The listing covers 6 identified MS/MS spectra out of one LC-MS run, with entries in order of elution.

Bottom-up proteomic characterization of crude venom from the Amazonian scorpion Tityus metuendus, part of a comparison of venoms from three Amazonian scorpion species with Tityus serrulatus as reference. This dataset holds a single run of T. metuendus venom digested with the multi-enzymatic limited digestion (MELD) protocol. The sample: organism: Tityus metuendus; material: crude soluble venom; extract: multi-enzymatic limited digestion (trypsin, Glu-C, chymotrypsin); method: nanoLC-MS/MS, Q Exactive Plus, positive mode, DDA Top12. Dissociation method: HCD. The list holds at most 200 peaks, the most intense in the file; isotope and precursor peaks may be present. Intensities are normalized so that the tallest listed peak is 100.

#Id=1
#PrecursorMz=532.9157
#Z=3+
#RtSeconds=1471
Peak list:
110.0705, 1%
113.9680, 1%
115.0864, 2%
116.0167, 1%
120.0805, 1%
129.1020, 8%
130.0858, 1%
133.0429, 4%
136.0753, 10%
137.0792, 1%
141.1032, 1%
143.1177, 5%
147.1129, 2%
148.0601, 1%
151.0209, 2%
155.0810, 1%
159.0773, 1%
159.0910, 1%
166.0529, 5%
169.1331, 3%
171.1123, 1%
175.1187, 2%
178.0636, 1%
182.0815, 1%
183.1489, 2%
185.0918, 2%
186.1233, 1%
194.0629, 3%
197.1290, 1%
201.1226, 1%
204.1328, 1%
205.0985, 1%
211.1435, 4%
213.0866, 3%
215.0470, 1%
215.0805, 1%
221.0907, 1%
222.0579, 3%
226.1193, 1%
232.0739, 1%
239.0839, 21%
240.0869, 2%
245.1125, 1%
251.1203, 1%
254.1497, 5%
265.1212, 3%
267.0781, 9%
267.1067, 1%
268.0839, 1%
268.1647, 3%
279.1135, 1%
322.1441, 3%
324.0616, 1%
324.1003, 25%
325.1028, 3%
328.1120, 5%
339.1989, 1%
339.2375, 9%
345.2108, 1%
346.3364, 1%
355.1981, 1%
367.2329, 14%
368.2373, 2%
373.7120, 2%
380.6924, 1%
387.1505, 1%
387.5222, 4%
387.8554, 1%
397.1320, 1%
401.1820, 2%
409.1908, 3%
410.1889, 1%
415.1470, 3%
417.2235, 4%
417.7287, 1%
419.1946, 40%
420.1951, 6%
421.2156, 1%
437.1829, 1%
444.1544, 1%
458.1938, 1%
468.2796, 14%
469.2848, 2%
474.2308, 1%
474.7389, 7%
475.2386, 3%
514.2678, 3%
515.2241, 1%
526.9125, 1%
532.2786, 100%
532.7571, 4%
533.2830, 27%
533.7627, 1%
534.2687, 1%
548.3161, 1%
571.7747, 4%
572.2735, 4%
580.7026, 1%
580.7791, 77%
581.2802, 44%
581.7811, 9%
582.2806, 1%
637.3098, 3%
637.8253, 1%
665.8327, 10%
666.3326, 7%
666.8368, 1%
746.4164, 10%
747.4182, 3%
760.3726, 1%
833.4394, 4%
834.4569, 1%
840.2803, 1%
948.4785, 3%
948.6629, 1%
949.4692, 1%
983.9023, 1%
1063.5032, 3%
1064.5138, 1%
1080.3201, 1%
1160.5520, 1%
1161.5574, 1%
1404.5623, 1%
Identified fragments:
ion	m/z
imm. Y	136.0753
imm. Y iso1	137.0792
GL-CO internal	143.1177
GL internal	171.1123
y1	175.1187
LP-CO internal	183.1489
SP internal	185.0918
LP internal	211.1435
PD internal	213.0866
YG internal	221.0907
a2	239.0839
a2 iso1	240.0869
b2	267.0781
b2 iso1	268.0839
GLP internal	268.1647
b3	324.1003
b3 iso1	325.1028
PDD internal	328.1120
y7++	373.7120
a4	409.1908
PDDS internal	415.1470
y8++	417.2235
y8++ iso1	417.7287
b4	437.1829
y9++	474.7389
y9++ iso1	475.2386
parent-H2O+++	526.9125
y5	548.3161
y11-H2O++	571.7747
y11-H2O++ iso1	572.2735
y11++	580.7791
y11++ iso1	581.2802
y11++ iso2	581.7811
y11++ iso3	582.2806
y12++	637.3098
y13++	665.8327
y13++ iso1	666.3326
y13++ iso2	666.8368
y7	746.4164
y7 iso1	747.4182
y8	833.4394
y9	948.4785
y10	1063.5032
y10 iso1	1064.5138
y11	1160.5520
y11 iso1	1161.5574
First choice: CYGLPDDSPTKTSGR, 99%
Intensity explained: 50%

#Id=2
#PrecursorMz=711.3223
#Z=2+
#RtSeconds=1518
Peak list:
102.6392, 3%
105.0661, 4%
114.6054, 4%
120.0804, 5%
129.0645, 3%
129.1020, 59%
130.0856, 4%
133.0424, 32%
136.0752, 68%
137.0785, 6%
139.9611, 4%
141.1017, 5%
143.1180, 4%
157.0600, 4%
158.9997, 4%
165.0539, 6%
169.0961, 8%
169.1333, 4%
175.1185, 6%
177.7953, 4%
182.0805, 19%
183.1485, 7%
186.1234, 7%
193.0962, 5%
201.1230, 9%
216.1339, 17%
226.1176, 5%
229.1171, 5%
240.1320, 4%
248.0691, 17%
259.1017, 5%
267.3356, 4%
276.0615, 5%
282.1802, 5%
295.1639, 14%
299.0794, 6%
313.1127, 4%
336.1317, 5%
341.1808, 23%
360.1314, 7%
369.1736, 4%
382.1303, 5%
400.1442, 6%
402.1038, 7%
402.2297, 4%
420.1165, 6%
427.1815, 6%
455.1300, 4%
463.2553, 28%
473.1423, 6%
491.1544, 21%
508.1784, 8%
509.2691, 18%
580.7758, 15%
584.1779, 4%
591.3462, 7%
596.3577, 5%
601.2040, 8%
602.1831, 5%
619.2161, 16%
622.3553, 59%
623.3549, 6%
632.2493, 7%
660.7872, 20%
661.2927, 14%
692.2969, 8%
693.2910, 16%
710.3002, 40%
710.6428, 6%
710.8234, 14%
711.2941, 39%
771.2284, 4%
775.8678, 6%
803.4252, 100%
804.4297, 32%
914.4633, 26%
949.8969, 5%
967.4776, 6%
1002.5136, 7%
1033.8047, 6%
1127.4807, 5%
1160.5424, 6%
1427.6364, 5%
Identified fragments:
ion	m/z
imm. Y	136.0752
imm. Y iso1	137.0785
y1	182.0805
GSC internal	248.0691
PAL internal	282.1802
y2	295.1639
PDK internal	341.1808
b5-H2O	402.1038
b5	420.1165
y4	463.2553
b6-H2O	473.1423
b6	491.1544
PDKPA internal	509.2691
y5	591.3462
b7-H2O	601.2040
b7-NH3	602.1831
b7	619.2161
PDKPAL internal	622.3553
PDKPAL internal iso1	623.3549
y7	803.4252
y7 iso1	804.4297
y8-NH3	914.4633
y9	1002.5136
b12	1127.4807
First choice: GDGSCAQPDKPALY, 99%
Intensity explained: 49%

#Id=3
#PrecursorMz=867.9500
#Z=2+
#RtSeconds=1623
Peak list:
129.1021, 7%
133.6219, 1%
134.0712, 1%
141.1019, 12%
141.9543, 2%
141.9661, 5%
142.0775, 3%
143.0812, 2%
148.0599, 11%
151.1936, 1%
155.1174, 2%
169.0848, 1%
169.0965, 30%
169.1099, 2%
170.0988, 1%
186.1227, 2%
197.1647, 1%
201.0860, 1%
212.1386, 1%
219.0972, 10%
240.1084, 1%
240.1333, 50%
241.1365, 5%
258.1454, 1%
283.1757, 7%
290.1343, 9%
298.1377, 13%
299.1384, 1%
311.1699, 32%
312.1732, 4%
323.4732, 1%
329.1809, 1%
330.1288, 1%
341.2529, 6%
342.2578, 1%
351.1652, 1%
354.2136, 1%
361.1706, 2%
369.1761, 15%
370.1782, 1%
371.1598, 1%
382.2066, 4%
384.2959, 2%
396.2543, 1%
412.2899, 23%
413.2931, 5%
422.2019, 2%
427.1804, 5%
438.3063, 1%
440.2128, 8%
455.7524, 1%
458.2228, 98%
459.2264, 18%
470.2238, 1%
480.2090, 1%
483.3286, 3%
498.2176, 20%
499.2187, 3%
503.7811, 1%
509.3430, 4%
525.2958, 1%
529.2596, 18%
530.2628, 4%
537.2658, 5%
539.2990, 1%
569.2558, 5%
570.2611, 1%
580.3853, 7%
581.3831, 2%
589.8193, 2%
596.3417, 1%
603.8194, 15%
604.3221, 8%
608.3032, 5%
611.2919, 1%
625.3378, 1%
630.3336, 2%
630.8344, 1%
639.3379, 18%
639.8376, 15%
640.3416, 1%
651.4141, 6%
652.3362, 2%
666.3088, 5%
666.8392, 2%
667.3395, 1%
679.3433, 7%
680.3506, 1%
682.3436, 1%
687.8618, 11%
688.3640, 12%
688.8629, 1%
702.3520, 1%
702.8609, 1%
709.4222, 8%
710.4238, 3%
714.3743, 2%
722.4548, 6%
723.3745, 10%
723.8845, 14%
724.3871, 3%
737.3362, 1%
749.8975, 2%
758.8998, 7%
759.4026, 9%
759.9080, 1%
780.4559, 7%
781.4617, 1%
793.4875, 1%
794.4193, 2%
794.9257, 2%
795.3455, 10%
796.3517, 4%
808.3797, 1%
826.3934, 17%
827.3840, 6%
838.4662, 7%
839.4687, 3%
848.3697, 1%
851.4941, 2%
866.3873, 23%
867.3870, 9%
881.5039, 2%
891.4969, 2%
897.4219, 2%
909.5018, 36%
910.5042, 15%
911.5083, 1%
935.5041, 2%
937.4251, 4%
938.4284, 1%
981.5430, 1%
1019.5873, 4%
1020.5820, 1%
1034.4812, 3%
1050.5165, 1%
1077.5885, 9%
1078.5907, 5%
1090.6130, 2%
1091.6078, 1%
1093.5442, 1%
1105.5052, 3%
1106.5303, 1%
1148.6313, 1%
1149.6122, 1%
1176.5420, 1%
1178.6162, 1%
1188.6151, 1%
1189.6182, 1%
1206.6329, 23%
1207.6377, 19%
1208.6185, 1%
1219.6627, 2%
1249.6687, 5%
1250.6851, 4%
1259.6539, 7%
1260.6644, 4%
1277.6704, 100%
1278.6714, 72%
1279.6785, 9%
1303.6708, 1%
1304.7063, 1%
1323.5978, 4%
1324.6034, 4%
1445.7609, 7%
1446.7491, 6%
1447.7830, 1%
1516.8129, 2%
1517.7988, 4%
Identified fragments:
ion	m/z
AP-CO internal	141.1019
AA internal	143.0812
y1	148.0599
AP internal	169.0965
AP internal iso1	170.0988
y2-H2O	201.0860
y2	219.0972
APA internal	240.1333
APA internal iso1	241.1365
y3	290.1343
PAE internal	298.1377
PAE internal iso1	299.1384
APAA internal	311.1699
APAA internal iso1	312.1732
AEE internal	330.1288
b3	341.2529
b3 iso1	342.2578
y4	361.1706
APAE internal	369.1761
APAE internal iso1	370.1782
a4	384.2959
b4	412.2899
b4 iso1	413.2931
PAEE internal	427.1804
y5-H2O	440.2128
y5	458.2228
y5 iso1	459.2264
PAEEA internal	498.2176
PAEEA internal iso1	499.2187
b10++	503.7811
b5	509.3430
y6	529.2596
y6 iso1	530.2628
PAEAPA internal	537.2658
b11++	539.2990
b6	580.3853
b6 iso1	581.3831
b12++	603.8194
b12++ iso1	604.3221
b13-H2O++	630.3336
b13-H2O++ iso1	630.8344
b13++	639.3379
b13++ iso1	639.8376
b13++ iso2	640.3416
b14++	687.8618
b14++ iso1	688.3640
b14++ iso2	688.8629
b7	709.4222
b7 iso1	710.4238
b15-H2O++	714.3743
b16-H2O++	749.8975
b16++	758.8998
b16++ iso1	759.4026
b16++ iso2	759.9080
b17++	794.4193
b17++ iso1	794.9257
y9-H2O	808.3797
y9	826.3934
b8	838.4662
b8 iso1	839.4687
a9	881.5039
b9-H2O	891.4969
y10	897.4219
b9	909.5018
b9 iso1	910.5042
b9 iso2	911.5083
b11	1077.5885
b11 iso1	1078.5907
b12-H2O	1188.6151
b12-H2O iso1	1189.6182
b12	1206.6329
b12 iso1	1207.6377
a13	1249.6687
b13-H2O	1259.6539
b13-H2O iso1	1260.6644
b13	1277.6704
b13 iso1	1278.6714
b13 iso2	1279.6785
y14	1323.5978
y14 iso1	1324.6034
b15	1445.7609
First choice: KVLAPAEEAPAEAPAAAE, 99%
Intensity explained: 78%

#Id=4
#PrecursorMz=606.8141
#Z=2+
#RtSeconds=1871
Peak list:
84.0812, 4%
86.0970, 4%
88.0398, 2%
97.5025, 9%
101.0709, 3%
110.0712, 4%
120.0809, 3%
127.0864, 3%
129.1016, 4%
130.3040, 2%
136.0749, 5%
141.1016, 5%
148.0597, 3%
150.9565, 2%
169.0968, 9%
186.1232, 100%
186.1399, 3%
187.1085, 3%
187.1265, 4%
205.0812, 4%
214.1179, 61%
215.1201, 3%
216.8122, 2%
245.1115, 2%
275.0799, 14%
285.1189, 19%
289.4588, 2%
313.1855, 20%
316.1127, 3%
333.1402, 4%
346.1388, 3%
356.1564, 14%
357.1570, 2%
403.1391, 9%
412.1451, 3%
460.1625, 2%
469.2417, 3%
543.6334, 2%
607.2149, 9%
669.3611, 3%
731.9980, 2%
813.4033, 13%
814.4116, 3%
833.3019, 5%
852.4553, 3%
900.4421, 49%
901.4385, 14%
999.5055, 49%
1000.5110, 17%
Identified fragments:
ion	m/z
imm. L/I	86.0970
imm. H	110.0712
y1	148.0597
VS-H2O internal	169.0968
a2	186.1232
VS internal	187.1085
a2 iso1	187.1265
b2	214.1179
b2 iso1	215.1201
y2	285.1189
b3	313.1855
y3	356.1564
y3 iso1	357.1570
y4	469.2417
y6	669.3611
y8	813.4033
y8 iso1	814.4116
y9	900.4421
y9 iso1	901.4385
y10	999.5055
y10 iso1	1000.5110
First choice: NVVSGSSLLAHE, 99%
Intensity explained: 77%

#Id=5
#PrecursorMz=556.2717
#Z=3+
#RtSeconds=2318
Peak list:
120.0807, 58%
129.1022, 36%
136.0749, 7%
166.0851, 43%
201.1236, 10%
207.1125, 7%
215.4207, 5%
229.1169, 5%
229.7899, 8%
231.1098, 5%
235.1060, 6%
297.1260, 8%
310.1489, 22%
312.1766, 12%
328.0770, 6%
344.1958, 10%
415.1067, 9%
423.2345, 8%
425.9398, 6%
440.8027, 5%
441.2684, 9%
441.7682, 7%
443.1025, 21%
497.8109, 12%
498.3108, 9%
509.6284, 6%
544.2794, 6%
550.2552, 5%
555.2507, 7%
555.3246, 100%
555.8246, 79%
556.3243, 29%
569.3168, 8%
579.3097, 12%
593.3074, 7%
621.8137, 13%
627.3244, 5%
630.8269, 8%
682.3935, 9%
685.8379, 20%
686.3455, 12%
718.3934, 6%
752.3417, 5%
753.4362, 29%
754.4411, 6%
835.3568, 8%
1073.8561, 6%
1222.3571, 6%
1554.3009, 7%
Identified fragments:
ion	m/z
imm. F	120.0807
y1	166.0851
y2	297.1260
b3	310.1489
b4	423.2345
b12++	593.3074
b13++	621.8137
b14++	685.8379
b14++ iso1	686.3455
First choice: TAHLIGSPHDGVGQMF, 90%
Intensity explained: 26%

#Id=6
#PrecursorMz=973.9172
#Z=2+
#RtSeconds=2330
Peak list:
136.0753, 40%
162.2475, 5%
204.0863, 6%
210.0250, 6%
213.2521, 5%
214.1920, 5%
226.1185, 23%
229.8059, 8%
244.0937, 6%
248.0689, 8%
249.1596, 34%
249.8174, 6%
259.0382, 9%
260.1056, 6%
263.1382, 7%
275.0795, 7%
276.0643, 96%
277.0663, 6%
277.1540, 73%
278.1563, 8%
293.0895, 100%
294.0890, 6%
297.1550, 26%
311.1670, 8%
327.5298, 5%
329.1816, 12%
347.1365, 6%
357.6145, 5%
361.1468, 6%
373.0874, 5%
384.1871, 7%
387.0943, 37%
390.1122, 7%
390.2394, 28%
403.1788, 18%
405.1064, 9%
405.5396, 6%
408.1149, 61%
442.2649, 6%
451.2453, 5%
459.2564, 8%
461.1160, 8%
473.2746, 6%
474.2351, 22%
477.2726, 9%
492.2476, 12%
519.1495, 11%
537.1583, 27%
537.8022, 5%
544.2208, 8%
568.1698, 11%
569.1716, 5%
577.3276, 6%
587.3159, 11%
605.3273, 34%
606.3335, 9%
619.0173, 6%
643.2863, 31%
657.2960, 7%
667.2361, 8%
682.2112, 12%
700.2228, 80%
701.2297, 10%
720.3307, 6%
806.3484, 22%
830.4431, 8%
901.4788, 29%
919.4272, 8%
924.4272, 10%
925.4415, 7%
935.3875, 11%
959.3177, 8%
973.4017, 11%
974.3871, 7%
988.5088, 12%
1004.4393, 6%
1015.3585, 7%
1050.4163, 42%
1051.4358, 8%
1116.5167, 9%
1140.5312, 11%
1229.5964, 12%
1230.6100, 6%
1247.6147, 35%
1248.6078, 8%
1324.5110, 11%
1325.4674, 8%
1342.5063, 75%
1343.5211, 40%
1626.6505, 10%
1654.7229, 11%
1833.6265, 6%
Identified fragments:
ion	m/z
imm. Y	136.0753
a2	249.1596
b2	277.1540
b2 iso1	278.1563
PQA internal	297.1550
LSQ internal	329.1816
PQAS internal	384.1871
b3	390.2394
LLSQ internal	442.2649
b4-H2O	459.2564
b4	477.2726
b5-H2O	587.3159
b5	605.3273
b5 iso1	606.3335
b7	830.4431
b8	901.4788
y8	959.3177
b9	988.5088
y12-H2O	1324.5110
y12-NH3	1325.4674
y12	1342.5063
y12 iso1	1343.5211
First choice: YLLSQPQASCVYEDCNN, 90%
Intensity explained: 33%